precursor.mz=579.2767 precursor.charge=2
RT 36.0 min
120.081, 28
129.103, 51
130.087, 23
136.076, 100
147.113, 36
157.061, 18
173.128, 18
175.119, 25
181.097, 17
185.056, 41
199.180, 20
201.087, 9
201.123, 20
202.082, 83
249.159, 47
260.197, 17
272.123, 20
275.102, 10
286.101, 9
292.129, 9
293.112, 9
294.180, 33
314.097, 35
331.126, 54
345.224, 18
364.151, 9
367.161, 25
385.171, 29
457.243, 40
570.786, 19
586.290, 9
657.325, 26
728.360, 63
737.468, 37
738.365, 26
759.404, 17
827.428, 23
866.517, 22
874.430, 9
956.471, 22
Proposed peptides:
- SNEVAAEYFK - 0.99
Calculated mass: 1156.5401 Da; Precursor error: -1.0 ppm; Backbone bonds with an ion: 8 of 9; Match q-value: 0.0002; Protein: Solute carrier family 13 member 4 (SLC13A4, Q9UKG4); Neutral mass: 1156.539 Da
Fragment ions:
136.076: Y immonium
202.082: b2
728.360: y6
331.126: b3
129.103: y1-H2O
185.056: b2-NH3
457.243: y3
147.113: y1
314.097: b3-NH3
294.180: y2
120.081: F immonium
657.325: y5
130.087: y1-NH3
827.428: y7
956.471: y8
272.123: int AAE
275.102: int EY-H2O
293.112: int EY
586.290: y4
364.151: int AEY
201.087: int AE

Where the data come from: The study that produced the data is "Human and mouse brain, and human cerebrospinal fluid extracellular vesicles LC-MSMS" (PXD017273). The study covers Homo sapiens and Mus musculus. Protein digestion was performed with trypsin. Fragmentation by HCD; spectra measured on Q Exactive HF.